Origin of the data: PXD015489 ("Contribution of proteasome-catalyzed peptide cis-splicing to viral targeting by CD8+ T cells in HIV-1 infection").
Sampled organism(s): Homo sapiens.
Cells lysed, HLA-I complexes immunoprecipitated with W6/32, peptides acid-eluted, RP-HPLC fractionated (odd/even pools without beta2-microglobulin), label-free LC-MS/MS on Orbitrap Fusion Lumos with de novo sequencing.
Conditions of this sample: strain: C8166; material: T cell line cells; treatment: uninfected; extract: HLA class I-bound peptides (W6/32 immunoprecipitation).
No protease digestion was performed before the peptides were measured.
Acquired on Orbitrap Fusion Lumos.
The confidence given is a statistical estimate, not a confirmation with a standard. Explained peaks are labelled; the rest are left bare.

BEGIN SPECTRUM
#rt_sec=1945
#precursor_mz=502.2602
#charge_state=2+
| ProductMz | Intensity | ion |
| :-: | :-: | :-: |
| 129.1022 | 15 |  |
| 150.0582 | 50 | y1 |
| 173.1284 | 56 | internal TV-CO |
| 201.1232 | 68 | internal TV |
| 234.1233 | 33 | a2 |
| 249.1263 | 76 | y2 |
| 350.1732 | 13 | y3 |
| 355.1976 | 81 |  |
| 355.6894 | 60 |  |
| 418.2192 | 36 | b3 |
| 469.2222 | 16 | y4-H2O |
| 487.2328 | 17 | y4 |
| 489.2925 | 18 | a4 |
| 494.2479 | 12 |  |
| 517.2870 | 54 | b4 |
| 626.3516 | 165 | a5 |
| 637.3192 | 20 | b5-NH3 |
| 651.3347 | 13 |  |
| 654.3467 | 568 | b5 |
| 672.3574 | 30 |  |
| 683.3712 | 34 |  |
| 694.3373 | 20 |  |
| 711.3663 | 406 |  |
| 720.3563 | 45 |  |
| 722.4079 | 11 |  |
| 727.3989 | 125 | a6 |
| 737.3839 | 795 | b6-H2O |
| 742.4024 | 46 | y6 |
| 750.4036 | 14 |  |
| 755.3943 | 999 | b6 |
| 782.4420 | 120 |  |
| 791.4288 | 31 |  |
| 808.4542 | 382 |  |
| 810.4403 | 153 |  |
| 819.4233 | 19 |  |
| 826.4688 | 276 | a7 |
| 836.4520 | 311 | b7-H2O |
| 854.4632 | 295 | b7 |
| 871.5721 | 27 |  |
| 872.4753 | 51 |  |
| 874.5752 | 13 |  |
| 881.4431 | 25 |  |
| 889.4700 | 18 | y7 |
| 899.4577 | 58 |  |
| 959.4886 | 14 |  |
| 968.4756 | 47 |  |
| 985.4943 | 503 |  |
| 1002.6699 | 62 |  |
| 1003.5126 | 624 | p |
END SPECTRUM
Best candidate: NFRVHTVM (confidence 0.99)
Molecular formula: C44H70N14O11S | Calculated monoisotopic mass: 1002.5069 Da | Precursor error: -1.1 ppm | Source protein: Interleukin enhancer-binding factor 2 (ILF2, Q12905) | Taxon: Homo sapiens | Measured neutral mass: 1002.506 Da | Residues the ladder does not order: none